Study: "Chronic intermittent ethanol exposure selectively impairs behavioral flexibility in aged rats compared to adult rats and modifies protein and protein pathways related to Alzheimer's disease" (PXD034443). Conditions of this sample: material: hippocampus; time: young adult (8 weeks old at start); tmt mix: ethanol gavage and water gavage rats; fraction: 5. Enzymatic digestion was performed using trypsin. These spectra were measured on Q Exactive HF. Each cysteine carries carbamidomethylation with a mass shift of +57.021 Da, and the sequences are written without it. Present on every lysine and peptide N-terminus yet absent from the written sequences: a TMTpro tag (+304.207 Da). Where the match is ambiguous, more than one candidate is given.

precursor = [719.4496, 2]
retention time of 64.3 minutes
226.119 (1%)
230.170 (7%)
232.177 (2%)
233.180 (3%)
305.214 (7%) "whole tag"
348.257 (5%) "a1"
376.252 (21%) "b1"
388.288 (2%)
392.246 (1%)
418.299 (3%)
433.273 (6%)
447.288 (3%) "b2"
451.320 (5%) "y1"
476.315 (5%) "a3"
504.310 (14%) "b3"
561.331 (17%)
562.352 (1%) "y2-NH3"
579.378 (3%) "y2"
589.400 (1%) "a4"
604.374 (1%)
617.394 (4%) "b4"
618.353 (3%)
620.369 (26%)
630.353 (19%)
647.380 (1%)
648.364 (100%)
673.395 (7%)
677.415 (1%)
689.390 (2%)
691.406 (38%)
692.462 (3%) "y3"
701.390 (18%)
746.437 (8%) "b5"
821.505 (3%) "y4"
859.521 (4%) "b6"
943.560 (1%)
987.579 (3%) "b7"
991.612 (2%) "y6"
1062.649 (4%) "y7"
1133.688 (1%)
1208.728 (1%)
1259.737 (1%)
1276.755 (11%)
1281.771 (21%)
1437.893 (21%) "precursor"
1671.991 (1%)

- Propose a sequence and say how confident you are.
  1) AAGIEIQK | very high

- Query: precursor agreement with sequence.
  With a calculated m/z of 719.4497, the error comes to -0.1 ppm.

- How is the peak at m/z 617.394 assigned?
  m/z 617.394 corresponds to b4, i.e. the first 4 residues (AAGI), charge 1+.

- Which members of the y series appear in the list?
  y1, y2, y3, y4, y6 and y7.

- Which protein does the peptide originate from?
  Cell division cycle 5-like protein (Cdc5l, O08837), residues 193 to 200.